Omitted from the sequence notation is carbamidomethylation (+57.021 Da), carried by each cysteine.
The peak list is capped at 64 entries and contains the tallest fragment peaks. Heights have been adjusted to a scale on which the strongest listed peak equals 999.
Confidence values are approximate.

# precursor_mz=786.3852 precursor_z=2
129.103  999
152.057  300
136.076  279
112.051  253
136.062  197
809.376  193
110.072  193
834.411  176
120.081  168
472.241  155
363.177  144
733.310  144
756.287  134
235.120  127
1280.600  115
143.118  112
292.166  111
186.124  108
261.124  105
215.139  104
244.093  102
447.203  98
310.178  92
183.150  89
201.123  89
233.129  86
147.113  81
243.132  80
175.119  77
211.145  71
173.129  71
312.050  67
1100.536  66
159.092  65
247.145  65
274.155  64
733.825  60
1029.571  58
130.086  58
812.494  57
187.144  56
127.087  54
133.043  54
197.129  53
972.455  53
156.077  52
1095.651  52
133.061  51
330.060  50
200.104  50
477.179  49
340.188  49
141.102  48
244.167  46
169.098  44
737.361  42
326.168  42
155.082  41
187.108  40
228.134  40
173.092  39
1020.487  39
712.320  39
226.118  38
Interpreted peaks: 110.072 = immonium H | 133.061 = y(1) | 136.076 = immonium Y | 159.092 = immonium W | 244.093 = y(2)-H2O | 274.155 = b(2)-H2O | 292.166 = b(2) | 340.188 = int. PIE | 363.177 = int. PHQ | 447.203 = int. PYW | 472.241 = y(4) | 737.361 = y(6) | 809.376 = int. PYWPHQ | 834.411 = y(7) | 972.455 = b(7) | 1020.487 = y(8) | 1100.536 = b(8) | 1280.600 = y(10)
Top hit: KYPYWPHQPIEN
Chance of being right: 99%
Mods: none
Theoretical neutral mass: 1570.7569 Da
Precursor mass error: -0.6 ppm
Explained intensity: 30%
Backbone bonds with an ion: 7 of 11
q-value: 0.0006
Protein match: ATP synthase peripheral stalk subunit d, mitochondrial (Atp5pd, Q9DCX2)
Termini: one end was not made by the enzyme
Order taken from the database: K1-Y2, P3-Y4, P9-E11

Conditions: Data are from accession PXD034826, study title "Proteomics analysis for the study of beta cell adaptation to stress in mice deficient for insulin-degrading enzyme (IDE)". Biological source: Mus musculus. Experimental condition: strain: NOD; material: pancreatic islets. Proteins were proteolysed with trypsin. Mass spectrometer used: timsTOF. Where isotope peaks gave a fragment's charge, it was converted to its singly charged m/z.